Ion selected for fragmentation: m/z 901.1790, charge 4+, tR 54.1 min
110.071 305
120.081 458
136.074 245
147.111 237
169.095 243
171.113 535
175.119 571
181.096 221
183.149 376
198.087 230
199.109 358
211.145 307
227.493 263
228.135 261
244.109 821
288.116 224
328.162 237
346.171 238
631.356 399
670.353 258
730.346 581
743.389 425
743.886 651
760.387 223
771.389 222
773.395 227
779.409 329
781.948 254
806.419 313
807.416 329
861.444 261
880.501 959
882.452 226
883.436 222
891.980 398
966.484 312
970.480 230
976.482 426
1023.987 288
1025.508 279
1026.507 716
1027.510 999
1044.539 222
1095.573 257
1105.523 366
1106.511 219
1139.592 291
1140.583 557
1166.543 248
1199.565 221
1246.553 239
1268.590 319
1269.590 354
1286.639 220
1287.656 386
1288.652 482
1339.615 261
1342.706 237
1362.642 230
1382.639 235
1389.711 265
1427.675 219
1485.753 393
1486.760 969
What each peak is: imm. H = 110.07, imm. F = 120.08, imm. Y = 136.07, b2 = 171.11, y1 = 175.12, y7 = 760.39, y18++ = 1023.99, y21++ = 1166.54, y22++ = 1246.55
Likeliest peptide: IGETPLADSILC[+57.0215]DGLTDAFHNYHMGITAENVAR
Estimated confidence: tentative, 60%

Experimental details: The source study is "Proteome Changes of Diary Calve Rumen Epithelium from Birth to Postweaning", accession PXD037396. Sample from Bos taurus. Conditions of this sample: strain: Holstein; material: rumen epithelium. Enzymatic digestion was performed using trypsin. Peptides were fragmented with HCD and the spectra were recorded on Q Exactive HF.